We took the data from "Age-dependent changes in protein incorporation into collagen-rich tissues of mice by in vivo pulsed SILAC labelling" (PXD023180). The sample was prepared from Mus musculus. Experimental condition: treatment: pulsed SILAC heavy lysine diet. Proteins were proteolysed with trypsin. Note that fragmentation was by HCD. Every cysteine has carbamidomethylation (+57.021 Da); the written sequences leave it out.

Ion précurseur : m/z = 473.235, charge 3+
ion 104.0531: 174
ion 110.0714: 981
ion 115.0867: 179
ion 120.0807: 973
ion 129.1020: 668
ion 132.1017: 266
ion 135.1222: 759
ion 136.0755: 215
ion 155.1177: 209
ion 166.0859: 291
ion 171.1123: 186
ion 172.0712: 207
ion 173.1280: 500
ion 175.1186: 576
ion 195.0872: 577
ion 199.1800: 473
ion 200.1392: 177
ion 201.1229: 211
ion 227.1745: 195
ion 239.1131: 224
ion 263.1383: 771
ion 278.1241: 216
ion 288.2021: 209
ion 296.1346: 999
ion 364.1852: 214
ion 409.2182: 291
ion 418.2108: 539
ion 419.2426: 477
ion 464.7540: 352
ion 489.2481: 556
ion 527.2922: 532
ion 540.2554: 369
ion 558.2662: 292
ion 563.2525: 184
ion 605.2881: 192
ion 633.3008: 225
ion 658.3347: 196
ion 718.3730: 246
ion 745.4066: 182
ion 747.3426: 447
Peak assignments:
- 166.0859: y1+
- 263.1383: y2+
- 364.1852: y3+
- 558.2662: y5+
- 418.2108: b4+
- 489.2481: b5+
- 633.3008: b7+
- 747.3426: b8+
- 540.2554: y5-H2O+
- 278.1241: internal GHT-H2O
- 296.1346: internal GHT
- 409.2182: internal LGHT
- 104.0531: imm M
- 110.0714: imm H
- 120.0807: imm F
Top hit: KSMAASGNLGHTPF
Confidence: very strong
Modified residues: none | Elemental formula: C61H96N18O19S | Theoretical neutral mass: 1416.6820 Da | Bond coverage: 8 of 13 | Taxon: Mus musculus | Measured neutral mass: 1416.683 Da | Residues the ladder does not order: K1-A4, S6-G7, G10-H11